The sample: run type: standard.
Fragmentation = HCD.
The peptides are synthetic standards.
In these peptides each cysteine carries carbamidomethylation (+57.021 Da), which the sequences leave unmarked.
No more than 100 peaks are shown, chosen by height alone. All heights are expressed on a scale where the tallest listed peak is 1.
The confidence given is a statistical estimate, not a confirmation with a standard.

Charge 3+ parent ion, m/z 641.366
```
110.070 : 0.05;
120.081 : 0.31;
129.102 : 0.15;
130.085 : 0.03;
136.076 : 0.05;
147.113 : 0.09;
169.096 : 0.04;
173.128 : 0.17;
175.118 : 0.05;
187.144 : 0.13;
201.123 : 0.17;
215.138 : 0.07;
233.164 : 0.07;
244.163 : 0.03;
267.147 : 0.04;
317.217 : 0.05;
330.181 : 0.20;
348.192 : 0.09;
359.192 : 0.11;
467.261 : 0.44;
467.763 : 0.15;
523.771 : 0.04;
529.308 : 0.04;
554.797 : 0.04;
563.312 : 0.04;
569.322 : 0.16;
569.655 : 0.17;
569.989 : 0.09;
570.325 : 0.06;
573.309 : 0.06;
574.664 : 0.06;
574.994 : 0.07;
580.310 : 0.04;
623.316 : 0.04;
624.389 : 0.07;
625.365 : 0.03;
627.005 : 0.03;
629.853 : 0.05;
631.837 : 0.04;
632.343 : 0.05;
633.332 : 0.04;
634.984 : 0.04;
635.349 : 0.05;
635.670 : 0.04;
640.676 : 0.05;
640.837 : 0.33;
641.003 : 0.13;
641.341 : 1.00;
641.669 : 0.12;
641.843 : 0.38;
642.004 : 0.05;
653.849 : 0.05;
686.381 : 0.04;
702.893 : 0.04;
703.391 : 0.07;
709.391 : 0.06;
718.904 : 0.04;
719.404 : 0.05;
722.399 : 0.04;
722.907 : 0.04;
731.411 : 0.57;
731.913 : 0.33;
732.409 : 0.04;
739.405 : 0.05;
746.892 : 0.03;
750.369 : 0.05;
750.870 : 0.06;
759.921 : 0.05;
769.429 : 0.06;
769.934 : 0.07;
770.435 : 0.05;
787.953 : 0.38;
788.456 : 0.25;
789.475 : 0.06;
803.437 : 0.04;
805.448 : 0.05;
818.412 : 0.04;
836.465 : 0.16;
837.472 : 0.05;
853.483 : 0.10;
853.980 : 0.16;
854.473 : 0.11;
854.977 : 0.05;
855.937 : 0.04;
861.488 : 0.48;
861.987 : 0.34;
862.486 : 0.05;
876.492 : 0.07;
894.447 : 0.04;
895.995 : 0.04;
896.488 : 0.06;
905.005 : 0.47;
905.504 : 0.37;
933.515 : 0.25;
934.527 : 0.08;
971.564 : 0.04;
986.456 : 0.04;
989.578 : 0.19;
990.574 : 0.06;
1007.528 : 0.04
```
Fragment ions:
y(1)	147.113
y(3)	317.217
y(7)	739.405
y(8)	836.465
y(9)	933.515
y(9)++	467.261
y(14)++	731.411
y(15)++	787.953
y(16)++	861.488
y(16)+++	574.664
y(17)++	905.005
b(2)	201.123
b(3)	348.192
b(9)	989.578
b(15)++	803.437
y(1)-H2O	129.102
y(1)-NH3	130.085
y(14)-H2O++	722.399
y(17)-H2O++	895.995
y(17)-NH3++	896.488
b(3)-H2O	330.181
b(9)-H2O	971.564
a(2)	173.128
int. LT-CO	187.144
int. LT	215.138
int. PDAHVL	633.332
imm. H	110.070
imm. F	120.081
y(9)++ M+1	467.763
y(16)+++ M+1	574.994
y(14)-H2O++ M+1	722.907
y(14)++ M+1	731.913
y(14)++ M+2	732.409
y(15)++ M+1	788.456
y(8) M+1	837.472
y(16)++ M+1	861.987
y(16)++ M+2	862.486
y(17)++ M+1	905.504
b(9) M+1	990.574
Leading candidate: LSFLGTRLTPPDAHVLGK (almost certain, 99%)
Modifications: none | Chemical formula: C88H144N24O24 | Share of listed intensity explained: 56% | Bonds covered: 9 of 17